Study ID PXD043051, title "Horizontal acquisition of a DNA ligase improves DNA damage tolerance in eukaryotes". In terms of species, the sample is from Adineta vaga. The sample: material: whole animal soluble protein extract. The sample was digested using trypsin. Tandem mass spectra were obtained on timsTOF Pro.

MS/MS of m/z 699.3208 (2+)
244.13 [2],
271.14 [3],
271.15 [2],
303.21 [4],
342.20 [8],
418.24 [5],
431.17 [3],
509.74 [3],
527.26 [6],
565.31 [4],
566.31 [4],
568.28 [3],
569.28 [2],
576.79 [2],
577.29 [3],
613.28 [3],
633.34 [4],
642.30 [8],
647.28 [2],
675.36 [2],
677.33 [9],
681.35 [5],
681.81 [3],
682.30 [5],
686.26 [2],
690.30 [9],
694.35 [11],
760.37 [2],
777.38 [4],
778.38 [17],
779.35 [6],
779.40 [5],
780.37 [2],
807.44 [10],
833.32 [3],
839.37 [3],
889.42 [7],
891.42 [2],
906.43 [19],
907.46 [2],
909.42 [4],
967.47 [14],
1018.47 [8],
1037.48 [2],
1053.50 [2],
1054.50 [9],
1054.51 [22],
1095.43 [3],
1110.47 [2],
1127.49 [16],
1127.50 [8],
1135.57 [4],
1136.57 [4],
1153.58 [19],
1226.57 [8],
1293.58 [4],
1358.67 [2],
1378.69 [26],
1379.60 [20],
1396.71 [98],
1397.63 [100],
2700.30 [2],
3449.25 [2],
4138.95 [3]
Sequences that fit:
1. NGVC[+57.0215]C[+57.0215]LEFDRK, probability 99%
PTMs: carbamidomethylation on C4 and carbamidomethylation on C5
Formula: C57H92N18O19S2
Share of listed intensity explained: 33%
Cleavages seen: 9 of 10
Fragment assignments: 303.21 y2; 418.24 y3; 565.31 y4; 694.35 y5; 807.44 y6; 967.47 y7; 1127.50 y8; 1226.57 y9; 642.30 y10^2; 271.14 b3; 431.17 b4; 833.32 b7; 1095.43 b9; 677.33 y5-NH3; 1110.47 y8-NH3; 1397.63 prec